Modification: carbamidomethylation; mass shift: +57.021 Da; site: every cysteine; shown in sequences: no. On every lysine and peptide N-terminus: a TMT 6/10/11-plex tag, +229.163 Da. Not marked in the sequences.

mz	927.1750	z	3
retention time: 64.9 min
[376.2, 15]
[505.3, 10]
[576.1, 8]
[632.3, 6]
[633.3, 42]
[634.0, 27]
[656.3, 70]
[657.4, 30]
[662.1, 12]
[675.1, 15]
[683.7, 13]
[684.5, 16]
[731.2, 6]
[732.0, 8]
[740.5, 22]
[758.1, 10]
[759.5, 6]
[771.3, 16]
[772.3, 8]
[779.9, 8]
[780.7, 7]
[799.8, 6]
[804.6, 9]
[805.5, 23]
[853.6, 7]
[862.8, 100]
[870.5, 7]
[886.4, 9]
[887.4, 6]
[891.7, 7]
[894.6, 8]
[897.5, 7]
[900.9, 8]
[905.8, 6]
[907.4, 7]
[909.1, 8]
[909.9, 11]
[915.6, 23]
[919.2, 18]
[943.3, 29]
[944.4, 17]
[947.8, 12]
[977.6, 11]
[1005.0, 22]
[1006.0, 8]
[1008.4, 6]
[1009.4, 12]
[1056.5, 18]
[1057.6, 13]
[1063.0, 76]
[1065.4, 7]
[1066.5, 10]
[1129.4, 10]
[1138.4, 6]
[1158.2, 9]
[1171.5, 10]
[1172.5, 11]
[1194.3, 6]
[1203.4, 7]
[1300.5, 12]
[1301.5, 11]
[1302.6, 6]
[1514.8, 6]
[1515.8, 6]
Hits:
1) LRPSPGSLLDTIEDLGDDPALSLR: 99%
Error: +2.4 ppm; Explained intensity: 63%; Bond coverage: 10 of 23; Order not fixed by the main ion series: L1-L9, P19-R24
What each peak is: b9(2+) = 576.1, b10(2+) = 633.3, y6 = 656.3, y6 M+1 = 657.4, b11(2+) = 683.7, b12-18(2+) = 731.2, b12(2+) = 740.5, y14(2+) = 758.1, y7 = 771.3, y7 M+1 = 772.3, b14-18(2+) = 853.6, b14(2+) or y16-18(2+) = 862.8, y8 = 886.4, y8 M+1 = 887.4, b7-17 = 907.4, b15(2+) = 919.2, y9 = 943.3, y9 M+1 = 944.4, b16(2+) = 947.8, b17(2+) = 1005.0, y10 = 1056.5, y10 M+1 = 1057.6, b18(2+) = 1063.0, y11 = 1171.5, y12 = 1300.5, y12 M+1 = 1301.5, y14 = 1514.8, y14 M+1 = 1515.8

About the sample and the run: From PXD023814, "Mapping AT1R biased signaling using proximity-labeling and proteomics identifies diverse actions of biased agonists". Sampled organism(s): Homo sapiens. Conditions of this sample: material: cells (streptavidin-enriched proximity-labeled proteins); genotype: doxycycline-inducible AT1R-APEX overexpression; extract: biotin-streptavidin enrichment; method: TMT multiplexed labeling, Orbitrap. The peptides result from digestion with trypsin. Fragmentation technique: CID. Fragment m/z values are accurate only to about 0.5.